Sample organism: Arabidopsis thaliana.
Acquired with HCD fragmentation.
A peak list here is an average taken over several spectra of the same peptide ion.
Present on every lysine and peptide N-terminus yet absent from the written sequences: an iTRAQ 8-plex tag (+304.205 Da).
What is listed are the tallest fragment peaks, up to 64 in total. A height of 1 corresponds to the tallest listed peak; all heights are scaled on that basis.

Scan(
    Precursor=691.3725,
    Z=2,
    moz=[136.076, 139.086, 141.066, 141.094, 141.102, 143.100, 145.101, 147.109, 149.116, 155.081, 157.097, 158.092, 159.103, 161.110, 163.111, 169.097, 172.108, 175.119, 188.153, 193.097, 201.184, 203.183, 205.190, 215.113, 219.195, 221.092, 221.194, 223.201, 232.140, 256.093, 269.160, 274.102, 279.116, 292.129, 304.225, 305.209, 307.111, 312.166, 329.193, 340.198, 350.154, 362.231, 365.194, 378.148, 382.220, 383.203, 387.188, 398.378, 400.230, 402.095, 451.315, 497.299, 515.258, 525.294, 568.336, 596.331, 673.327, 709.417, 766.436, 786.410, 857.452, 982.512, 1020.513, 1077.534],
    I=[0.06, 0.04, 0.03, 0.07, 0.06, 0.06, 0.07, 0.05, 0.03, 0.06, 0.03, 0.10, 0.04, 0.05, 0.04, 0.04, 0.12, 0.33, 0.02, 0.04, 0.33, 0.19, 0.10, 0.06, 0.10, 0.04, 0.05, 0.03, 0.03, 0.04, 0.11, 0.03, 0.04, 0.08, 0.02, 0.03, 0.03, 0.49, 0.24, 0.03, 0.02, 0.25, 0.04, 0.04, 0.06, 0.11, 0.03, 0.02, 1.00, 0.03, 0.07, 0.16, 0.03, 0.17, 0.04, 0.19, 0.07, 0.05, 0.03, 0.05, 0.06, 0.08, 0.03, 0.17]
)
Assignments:
175.119	y1
232.140	y2
329.193	y3
400.230	y4
515.258	y5
673.327	y7
786.410	y8
857.452	y9
1020.513	y10
362.231	b1
525.294	b2
596.331	b3
709.417	b4
766.436	b5
982.512	b7
158.092	y1-NH3
215.113	y2-NH3
312.166	y3-NH3
382.220	y4-H2O
383.203	y4-NH3
497.299	a2
568.336	a3
141.102	int. AP-CO
155.081	int. PG
169.097	int. AP
256.093	int. GTD-H2O
274.102	int. GTD
387.188	int. LGTD
136.076	immonium Y
305.209	tag ion
Best hit: GYALGTDAPGR - 99%
Elemental formula: C53[13C]7H96N17[15N]O19 | Matched intensity: 64%